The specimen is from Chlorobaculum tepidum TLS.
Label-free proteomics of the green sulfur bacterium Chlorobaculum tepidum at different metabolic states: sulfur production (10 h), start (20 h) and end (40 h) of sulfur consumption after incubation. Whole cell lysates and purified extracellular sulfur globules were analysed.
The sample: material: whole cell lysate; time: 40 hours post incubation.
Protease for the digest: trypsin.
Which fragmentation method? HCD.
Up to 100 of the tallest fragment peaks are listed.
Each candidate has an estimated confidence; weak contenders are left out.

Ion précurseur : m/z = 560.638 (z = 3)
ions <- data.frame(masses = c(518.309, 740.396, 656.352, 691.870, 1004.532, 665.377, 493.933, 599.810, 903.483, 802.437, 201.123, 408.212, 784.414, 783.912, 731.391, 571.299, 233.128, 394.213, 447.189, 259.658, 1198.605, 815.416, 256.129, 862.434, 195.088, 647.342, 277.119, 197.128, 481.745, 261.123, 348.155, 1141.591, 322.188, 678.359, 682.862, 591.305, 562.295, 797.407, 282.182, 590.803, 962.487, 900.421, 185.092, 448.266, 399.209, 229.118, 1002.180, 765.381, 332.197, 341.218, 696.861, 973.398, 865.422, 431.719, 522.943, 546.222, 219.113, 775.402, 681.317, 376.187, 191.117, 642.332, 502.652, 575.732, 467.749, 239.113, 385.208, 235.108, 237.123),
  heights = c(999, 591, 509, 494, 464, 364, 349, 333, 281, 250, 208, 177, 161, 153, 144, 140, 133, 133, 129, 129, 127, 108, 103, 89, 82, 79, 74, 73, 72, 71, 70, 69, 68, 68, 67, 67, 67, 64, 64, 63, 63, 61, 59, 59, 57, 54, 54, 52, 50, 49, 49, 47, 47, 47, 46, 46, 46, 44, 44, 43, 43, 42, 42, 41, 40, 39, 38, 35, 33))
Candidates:
- ISPALGHTTHFPVFR (confidence 99%)
Modified residues: none | Cleavages seen: 12 of 14 | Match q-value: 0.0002 | Taxon: Chlorobaculum tepidum | Cleavage: one end was not made by the enzyme | Residues whose order the peaks leave open: P12-V13, F14-R15
Annotation:
mz,ion
185.092,internal SP
195.088,internal GH
197.128,internal PV
201.123,b2
239.113,internal HT
256.129,internal SPA
259.658,y4^2
282.182,internal PAL
322.188,y2
493.933,y13^3
518.309,y4
522.943,y14^3
562.295,y9-H2O^2
571.299,y9^2
590.803,y10-H2O^2
591.305,y10-H2O^2 M+1
599.810,y10^2
647.342,y11-H2O^2
656.352,y11^2
665.377,y5
682.862,y12-H2O^2
691.870,y12^2
731.391,y13-H2O^2
740.396,y13^2
775.402,y14-NH3^2
783.912,y14^2
784.414,y14^2 M+1
802.437,y6
903.483,y7
1004.532,y8
1141.591,y9
1198.605,y10